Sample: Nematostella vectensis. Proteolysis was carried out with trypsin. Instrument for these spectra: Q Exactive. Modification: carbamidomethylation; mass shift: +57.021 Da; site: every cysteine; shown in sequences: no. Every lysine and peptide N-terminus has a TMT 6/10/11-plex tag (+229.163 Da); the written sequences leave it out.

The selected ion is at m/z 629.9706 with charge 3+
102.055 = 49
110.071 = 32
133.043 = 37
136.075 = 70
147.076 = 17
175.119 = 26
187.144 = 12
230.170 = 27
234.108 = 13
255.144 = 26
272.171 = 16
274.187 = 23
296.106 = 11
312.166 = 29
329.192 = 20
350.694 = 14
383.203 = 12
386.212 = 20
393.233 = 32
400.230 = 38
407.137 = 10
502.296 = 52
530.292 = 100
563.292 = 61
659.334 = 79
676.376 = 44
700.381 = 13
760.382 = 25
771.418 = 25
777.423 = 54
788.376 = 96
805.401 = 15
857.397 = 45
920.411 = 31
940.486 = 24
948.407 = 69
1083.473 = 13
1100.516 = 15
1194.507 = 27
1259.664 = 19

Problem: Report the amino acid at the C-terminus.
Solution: Arginine [R].

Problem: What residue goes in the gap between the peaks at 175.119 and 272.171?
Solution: The spacing comes out at 97.052. That corresponds to proline (P), residue mass 97.053.

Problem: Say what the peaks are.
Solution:
175.119: y1 +R
272.171: y2 +P
329.192: y3 +G
400.230: y4 +A
563.292: y5 +Y
676.376: y6 +L
777.423: y7 +T
940.486: y8 +Y
1100.516: y9 +C
393.233: b1 +Y
530.292: b2 +H
659.334: b3 +E
788.376: b4 +E
948.407: b5 +C
857.397: b12++
255.144: y2-NH3
312.166: y3-NH3
383.203: y4-NH3
1194.507: b7-H2O
502.296: a2
760.382: a4
920.411: a5
102.055: Imm-E
110.071: Imm-H
133.043: Imm-C(cam)
136.075: Imm-Y
230.170: tag ion

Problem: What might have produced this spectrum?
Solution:
1. YHEECYTLYAGPR (confidence 99%)